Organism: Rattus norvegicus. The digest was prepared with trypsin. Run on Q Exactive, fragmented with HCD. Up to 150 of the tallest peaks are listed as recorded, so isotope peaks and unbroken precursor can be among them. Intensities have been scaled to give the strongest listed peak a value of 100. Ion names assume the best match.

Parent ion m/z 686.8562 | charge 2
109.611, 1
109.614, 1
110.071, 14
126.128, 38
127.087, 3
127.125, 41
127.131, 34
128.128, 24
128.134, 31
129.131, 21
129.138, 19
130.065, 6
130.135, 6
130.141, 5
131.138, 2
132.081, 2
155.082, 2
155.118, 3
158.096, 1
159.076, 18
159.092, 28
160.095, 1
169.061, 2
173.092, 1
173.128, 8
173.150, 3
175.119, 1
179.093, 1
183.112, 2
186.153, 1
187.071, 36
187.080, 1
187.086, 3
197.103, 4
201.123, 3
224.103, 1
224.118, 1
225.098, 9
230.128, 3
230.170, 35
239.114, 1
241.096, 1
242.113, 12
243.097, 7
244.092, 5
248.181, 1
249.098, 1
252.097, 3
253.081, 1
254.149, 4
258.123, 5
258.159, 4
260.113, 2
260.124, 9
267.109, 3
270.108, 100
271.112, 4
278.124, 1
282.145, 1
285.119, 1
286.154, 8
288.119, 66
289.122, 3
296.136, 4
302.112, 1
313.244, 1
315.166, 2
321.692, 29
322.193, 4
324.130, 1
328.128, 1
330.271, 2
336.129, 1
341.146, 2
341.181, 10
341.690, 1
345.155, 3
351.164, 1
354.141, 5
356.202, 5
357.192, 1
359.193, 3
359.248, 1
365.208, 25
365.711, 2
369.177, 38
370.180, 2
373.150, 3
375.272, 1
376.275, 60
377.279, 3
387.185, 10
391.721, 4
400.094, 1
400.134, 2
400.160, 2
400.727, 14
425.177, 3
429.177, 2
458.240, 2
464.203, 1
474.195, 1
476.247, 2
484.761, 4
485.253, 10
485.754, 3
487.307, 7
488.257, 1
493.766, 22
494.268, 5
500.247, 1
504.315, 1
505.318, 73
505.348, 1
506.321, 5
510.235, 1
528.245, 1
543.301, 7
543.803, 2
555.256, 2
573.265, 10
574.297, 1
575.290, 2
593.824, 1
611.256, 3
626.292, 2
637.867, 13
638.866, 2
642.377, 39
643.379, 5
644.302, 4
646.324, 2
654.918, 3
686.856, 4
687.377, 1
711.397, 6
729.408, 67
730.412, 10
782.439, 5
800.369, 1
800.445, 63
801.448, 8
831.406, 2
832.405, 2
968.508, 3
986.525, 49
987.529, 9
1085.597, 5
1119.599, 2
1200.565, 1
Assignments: y1 at 376.275; y2 at 505.318; y3 at 642.377; y4 at 729.408; y5 at 800.445; y5++ at 400.727; y6 at 986.525; y6++ at 493.766; y7 at 1085.597; y7++ at 543.301; y8++ at 593.824; b2 at 187.071; b3 at 288.119; b4 at 387.185; b5 at 573.265; b6 at 644.302; y1-NH3 at 359.248; y2-H2O at 487.307; y4-H2O at 711.397; y5-H2O at 782.439; y5-H2O++ at 391.721; y6-H2O at 968.508; y6-H2O++ at 484.761; y6-NH3++ at 485.253; b2-H2O at 169.061; b3-H2O at 270.108; b4-H2O at 369.177; b5-H2O at 555.256; b6-H2O at 626.292; a2 at 159.076; a3 at 260.124; a4 at 359.193; parent++ at 686.856; int(AT-H2O) at 155.082; int(AT) at 173.092; int(TV-CO) at 173.128; int(TV-H2O) at 183.112; int(SH-CO) at 197.103; int(TV) at 201.123; int(SH) at 225.098; int(WA-CO) at 230.128; int(HE-CO) at 239.114; int(HE-H2O) at 249.098; int(WA) at 258.123; int(VW-CO) at 258.159; int(HE) at 267.109; int(ASH-H2O) at 278.124; int(VW) at 286.154; int(ASH) at 296.136; int(SHE-H2O) at 336.129; int(WAS) at 345.155; int(SHE) at 354.141; int(VWA) at 357.192; int(ASHE) at 425.177; int(ATVW) at 458.240; immonium H at 110.071; immonium W at 159.092; whole tag at 230.170; reporter at 126.128; reporter at 127.125; reporter at 127.131; reporter at 128.128; reporter at 128.134; reporter at 129.131; reporter at 129.138; reporter at 130.135; reporter at 130.141; reporter at 131.138; immonium W isotope at 160.095; b3-H2O isotope at 271.112; b3 isotope at 289.122; b4-H2O isotope at 370.180; y1 isotope at 377.279; y6-NH3++ isotope at 485.754; y6++ isotope at 494.268; y2 isotope at 506.321; y7++ isotope at 543.803; y3 isotope at 643.379; y4 isotope at 730.412; y5 isotope at 801.448; y6 isotope at 987.529
Match: DATVWASHEK[+229.1629] (confidence 0.99)
Mods: a TMT 6/10/11-plex tag on K10 | Elemental formula: C58[13C]4H94N15[15N]O19 | Backbone bonds with an ion: 8 of 9 | Neutral mass: 1371.698 Da